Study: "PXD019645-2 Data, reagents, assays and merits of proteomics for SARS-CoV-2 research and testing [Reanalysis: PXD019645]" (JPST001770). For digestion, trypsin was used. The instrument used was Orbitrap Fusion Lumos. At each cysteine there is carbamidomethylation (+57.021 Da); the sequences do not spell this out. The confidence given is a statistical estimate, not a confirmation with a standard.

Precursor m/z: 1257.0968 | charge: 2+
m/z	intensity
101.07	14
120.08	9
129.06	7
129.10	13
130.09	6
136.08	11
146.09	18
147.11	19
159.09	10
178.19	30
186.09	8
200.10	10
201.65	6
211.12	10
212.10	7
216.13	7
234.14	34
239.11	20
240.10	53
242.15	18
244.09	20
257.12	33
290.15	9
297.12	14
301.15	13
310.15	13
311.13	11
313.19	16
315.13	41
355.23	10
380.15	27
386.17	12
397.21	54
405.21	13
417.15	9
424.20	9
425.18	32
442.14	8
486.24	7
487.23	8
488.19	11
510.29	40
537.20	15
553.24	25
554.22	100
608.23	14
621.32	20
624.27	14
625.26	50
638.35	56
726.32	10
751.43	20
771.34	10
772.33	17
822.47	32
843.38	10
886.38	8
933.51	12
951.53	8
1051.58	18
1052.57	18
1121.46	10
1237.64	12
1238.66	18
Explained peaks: 147.11 -> y1, 234.14 -> y2, 397.21 -> y3, 510.29 -> y4, 638.35 -> y5, 751.43 -> y6, 822.47 -> y7, 1051.58 -> y9, 257.12 -> b2, 129.10 -> y1-H2O, 130.09 -> y1-NH3, 216.13 -> y2-H2O, 621.32 -> y5-NH3, 933.51 -> y8-NH3, 239.11 -> b2-H2O, 240.10 -> b2-NH3, 310.15 -> b3-H2O, 311.13 -> b3-NH3, 425.18 -> b4-NH3, 553.24 -> b5-H2O, 554.22 -> b5-NH3, 624.27 -> b6-H2O, 625.26 -> b6-NH3, 771.34 -> b7-H2O, 772.33 -> b7-NH3, 101.07 -> a1, 186.09 -> int(AN), 200.10 -> int(QA), 242.15 -> int(IQ), 244.09 -> int(NE), 290.15 -> int(AFA), 297.12 -> int(ANE-H2O), 301.15 -> int(TQA), 313.19 -> int(QAI), 315.13 -> int(ANE), 355.23 -> int(IQL), 386.17 -> int(ANEA), 405.21 -> int(QLY), 417.15 -> int(CQQ), 487.23 -> int(WTQA), 488.19 -> int(ACQQ), 120.08 -> imm(F), 136.08 -> imm(Y), 159.09 -> imm(W)
First choice: QQANEAFACQQWTQAIQLYSK
Confidence: 0.99
Could also be: nothing close
Modifications: only the fixed ones; Calculated monoisotopic mass: 2512.1805 Da; Mass error: -0.6 ppm; Backbone bonds with an ion: 9 of 20; Neutral mass: 2512.179 Da; Residues whose order the peaks leave open: A3-W12, T13-Q14